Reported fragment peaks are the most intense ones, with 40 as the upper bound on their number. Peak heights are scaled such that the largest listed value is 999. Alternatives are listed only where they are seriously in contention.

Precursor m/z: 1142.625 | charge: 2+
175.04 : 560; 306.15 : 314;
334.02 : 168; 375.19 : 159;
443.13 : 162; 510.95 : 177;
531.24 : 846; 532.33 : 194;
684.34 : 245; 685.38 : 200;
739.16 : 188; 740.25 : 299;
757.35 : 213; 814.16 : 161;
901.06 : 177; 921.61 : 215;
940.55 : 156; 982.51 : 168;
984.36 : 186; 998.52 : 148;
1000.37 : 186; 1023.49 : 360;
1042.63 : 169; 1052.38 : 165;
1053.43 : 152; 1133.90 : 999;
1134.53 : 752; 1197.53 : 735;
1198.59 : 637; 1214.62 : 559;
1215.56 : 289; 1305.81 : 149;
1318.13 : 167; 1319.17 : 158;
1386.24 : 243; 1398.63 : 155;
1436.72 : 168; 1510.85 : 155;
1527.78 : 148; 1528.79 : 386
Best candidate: NSGLASQVISLPPFQVDLSRR - 0.45; alternatively NSGLASQVISIPPFQVDLSRR - 0.45
The I/L forms fit the peaks equally well.
Measured neutral mass: 2283.235 Da
Fragment ions (best match): 1133.90 (p-H2O++); 531.24 (y4); 1134.53 (p-NH3++); 175.04 (y1); 1214.62 (y10); 740.25 (b8-NH3); 1215.56 (y10 isotope); 921.61 (y16++); 757.35 (b8); 532.33 (y4 isotope); 739.16 (b8-H2O); 1052.38 (b11-H2O); 443.13 (b5); 814.16 (y14++); 940.55 (b10-NH3); 1510.85 (y13-NH3); 1527.78 (y13)

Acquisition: The protease used was trypsin. Acquisition details: instrument Orbitrap Fusion, fragmentation HCD. Fragments were measured at unit resolution, so match them within 0.5 m/z.